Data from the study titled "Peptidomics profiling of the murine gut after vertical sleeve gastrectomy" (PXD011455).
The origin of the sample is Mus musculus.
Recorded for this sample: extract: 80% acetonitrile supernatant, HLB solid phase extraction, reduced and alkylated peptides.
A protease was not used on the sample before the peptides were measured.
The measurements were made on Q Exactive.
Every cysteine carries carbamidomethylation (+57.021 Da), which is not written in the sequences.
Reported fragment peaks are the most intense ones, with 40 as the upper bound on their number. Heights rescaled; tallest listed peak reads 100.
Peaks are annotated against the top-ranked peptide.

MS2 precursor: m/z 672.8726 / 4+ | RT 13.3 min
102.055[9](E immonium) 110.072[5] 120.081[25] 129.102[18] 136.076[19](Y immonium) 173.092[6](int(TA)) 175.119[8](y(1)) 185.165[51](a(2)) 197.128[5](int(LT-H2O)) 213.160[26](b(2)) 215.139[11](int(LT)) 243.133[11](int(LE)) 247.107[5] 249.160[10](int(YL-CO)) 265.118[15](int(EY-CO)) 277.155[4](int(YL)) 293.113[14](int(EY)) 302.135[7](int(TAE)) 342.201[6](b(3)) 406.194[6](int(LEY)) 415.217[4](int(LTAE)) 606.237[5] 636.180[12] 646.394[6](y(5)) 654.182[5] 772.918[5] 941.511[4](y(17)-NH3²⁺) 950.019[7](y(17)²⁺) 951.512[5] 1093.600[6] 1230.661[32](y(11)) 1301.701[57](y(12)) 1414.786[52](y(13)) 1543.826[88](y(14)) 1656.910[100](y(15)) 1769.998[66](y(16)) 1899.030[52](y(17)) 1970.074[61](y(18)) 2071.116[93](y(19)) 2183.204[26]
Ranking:
1. VLEYLTAEILELAGNAARDNKKTR: almost certain, 99%
Modifications: none | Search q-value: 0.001 | Neutral mass: 2687.461 Da | Order taken from the database: V1-L2, Y4-L5, G14-D19, N20-T23